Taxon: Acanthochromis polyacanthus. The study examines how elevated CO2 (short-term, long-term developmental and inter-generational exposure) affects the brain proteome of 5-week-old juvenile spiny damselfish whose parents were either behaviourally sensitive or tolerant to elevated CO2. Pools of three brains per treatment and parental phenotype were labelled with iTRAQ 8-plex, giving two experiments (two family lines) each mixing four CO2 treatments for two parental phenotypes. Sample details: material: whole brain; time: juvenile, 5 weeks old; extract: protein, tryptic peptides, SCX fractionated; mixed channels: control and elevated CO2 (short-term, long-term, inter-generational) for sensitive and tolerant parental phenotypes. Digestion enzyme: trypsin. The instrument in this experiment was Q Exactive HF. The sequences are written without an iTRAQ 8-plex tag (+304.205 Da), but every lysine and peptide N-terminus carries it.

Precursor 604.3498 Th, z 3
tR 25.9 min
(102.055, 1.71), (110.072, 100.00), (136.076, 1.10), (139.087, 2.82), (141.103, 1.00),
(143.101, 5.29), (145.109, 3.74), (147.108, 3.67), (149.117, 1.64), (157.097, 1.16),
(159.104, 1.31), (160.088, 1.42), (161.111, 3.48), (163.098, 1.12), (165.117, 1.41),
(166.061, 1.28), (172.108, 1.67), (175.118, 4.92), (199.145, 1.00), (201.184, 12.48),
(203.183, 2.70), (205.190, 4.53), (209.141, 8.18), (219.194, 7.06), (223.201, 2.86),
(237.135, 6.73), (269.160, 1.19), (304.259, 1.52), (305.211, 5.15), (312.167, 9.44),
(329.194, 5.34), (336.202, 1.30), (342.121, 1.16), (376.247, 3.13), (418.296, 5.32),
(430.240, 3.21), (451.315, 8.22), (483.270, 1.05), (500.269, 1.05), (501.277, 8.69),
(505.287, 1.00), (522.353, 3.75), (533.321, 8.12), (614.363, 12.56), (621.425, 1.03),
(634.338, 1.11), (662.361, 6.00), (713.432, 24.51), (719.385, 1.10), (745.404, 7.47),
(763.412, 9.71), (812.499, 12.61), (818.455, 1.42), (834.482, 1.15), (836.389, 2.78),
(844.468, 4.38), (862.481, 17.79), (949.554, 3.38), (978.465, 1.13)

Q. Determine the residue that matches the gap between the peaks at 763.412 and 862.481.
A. Spacing 99.069 -> valine (V), residue mass 99.068.

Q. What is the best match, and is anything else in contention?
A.
1. LDETVHVVIATPGR (0.99)

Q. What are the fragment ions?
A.
y1: 175.12
y3: 329.19
y4: 430.24
y5: 501.28
y6: 614.36
y7: 713.43
y8: 812.50
y9: 949.55
b1: 418.30
b2: 533.32
b3: 662.36
b4: 763.41
b5: 862.48
b6^2+: 500.27
y3-NH3: 312.17
y5-H2O: 483.27
b4-H2O: 745.40
b5-H2O: 844.47
a5: 834.48
internal-VV: 199.15
internal-VH-CO: 209.14
internal-VH: 237.14
internal-VHV: 336.20
imm E: 102.06
imm H: 110.07
whole tag: 305.21
Probable second peptide in the scan: AEESDAALLGHM[+15.9949]MIVAK/4 at m/z 603.33, with y1 451.32, y2 522.35, y3 621.43, b3 634.34, b5 836.39, b7 978.47